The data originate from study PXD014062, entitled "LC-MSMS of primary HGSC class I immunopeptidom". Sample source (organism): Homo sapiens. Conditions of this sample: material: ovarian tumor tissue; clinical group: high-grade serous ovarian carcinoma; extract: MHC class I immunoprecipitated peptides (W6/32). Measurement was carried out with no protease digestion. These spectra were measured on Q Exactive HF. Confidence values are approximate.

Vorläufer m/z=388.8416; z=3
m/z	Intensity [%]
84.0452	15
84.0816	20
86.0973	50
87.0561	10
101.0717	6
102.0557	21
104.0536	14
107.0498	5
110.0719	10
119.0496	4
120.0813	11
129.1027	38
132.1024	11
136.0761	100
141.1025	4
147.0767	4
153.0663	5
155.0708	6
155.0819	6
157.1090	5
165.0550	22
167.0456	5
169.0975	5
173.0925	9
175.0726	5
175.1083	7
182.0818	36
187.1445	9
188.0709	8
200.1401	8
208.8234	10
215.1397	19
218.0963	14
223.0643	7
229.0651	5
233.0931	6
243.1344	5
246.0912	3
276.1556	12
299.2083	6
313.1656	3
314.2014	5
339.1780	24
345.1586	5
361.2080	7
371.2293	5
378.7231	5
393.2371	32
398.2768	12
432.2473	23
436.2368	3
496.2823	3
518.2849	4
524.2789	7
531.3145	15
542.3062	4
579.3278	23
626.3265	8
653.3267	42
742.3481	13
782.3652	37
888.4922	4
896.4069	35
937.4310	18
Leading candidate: RVHMEENSY 99%
PTMs: none
Formula: C48H73N15O17S
Theoretical neutral mass: 1163.5030 Da
Precursor error: +0.0 ppm
Share of listed intensity explained: 41%
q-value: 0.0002
Organism: Homo sapiens
Observed mass: 1163.503 Da
Residues whose order the peaks leave open: R1-H3
Peak identities: 182.0818 = y1, 393.2371 = b3, 524.2789 = b4, 653.3267 = b5, 782.3652 = b6, 896.4069 = b7, 496.2823 = a4, 84.0452 = Imm-E-H2O, 87.0561 = Imm-N, 102.0557 = Imm-E, 104.0536 = Imm-M, 110.0719 = Imm-H, 136.0761 = Imm-Y